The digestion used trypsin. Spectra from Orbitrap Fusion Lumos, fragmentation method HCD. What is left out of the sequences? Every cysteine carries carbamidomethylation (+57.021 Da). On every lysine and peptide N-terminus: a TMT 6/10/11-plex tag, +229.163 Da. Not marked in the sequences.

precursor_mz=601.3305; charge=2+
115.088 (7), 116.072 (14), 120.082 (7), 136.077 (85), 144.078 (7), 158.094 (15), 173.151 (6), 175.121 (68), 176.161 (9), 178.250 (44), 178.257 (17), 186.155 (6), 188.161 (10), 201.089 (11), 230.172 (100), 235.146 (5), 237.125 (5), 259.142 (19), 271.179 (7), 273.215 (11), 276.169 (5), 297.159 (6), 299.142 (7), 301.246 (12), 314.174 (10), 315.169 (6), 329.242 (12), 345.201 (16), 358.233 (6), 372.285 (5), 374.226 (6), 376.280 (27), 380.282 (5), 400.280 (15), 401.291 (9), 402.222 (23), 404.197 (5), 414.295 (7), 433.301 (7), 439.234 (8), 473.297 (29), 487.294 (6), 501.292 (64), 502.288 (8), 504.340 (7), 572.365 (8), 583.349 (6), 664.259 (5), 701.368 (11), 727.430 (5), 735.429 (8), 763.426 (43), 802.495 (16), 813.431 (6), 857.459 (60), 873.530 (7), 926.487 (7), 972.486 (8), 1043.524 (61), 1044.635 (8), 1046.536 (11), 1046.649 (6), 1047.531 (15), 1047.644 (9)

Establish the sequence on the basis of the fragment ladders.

A neutral mass of 1200.646 Da follows from the precursor at m/z 601.3305 with charge 2+.

y series | from C-terminus | start H2O + H+ (19.018):
y1 175.121: +156.103 = R
y2 276.169: +101.048 = T
y3 439.234: +163.065 = Y
y5 701.368: +262.134 = a mass that would fit V + Y
y ion 857.459: +156.091 = a mass that would fit R, or G + V
Subtract the last y ion from the whole peptide (MH+): 344.19 = D with the terminal +229.16

b ions in order from the N-terminus, measured from a proton (1.007):
b1 345.201: +344.194 = D with the terminal +229.16
b2 402.222: +57.021 = G
b3 501.292: +99.070 = V
b5 763.426: +262.134 = a mass that would fit V + Y
b6 926.487: +163.061 = Y
Difference between MH+ less water and the last b ion: 257.16 = a mass that would fit R + T

These singly charged ions give only part of the sequence: DGV<262.134>YTR.

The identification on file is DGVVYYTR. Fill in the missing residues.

262.134 = VY (calculated 262.132)
The peptide's calculated mass is 1200.634 Da.

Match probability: 0.98
Fragment matches: {"y1+ +R": 175.121, "y2+ +T": 276.169, "y3+ +Y": 439.234, "y5+ +VY": 701.368, "y7+ +GV": 857.459, "b1+ +D": 345.201, "b2+ +G": 402.222, "b3+ +V": 501.292, "b5+ +VY": 763.426, "b6+ +Y": 926.487, "y1-NH3+": 158.094, "y2-NH3+": 259.142, "a2+": 374.226, "a3+": 473.297, "a5+": 735.429, "imm Y": 136.077, "tag ion": 230.172}